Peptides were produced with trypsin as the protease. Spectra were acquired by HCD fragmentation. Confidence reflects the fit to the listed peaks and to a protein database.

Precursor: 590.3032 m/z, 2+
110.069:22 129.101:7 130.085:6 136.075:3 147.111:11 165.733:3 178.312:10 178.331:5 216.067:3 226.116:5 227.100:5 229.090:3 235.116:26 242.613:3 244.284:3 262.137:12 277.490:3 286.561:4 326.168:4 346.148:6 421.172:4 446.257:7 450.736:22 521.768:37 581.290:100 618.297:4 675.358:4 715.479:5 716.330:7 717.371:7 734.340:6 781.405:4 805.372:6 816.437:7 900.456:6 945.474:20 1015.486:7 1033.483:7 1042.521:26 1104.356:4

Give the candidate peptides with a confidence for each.
HPEVVGDALDK (almost certain, 99%)

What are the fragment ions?
H immonium = 110.069; y1-H2O = 129.101; y1-NH3 = 130.085; y1 = 147.111; PE internal = 227.100; b2 = 235.116; y2 = 262.137; PEV internal = 326.168; b3-H2O = 346.148; y4 = 446.257; y10^2 = 521.768; parent-H2O^2 = 581.290; y6 = 618.297; b7-H2O = 716.330; y7 = 717.371; b7 = 734.340; b8 = 805.372; y8 = 816.437; b9-H2O = 900.456; y9 = 945.474; b10-H2O = 1015.486; b10 = 1033.483; y10 = 1042.521

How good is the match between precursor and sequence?
Calculated m/z: 590.3039; error: -1.1 ppm.

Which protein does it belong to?
Eukaryotic translation initiation factor 3 subunit E (FGENESH: predicted gene_5.312, A0A0K3CI66, Rhodotorula toruloides), residues 663 to 673; it is shared, with other genes numbering 3.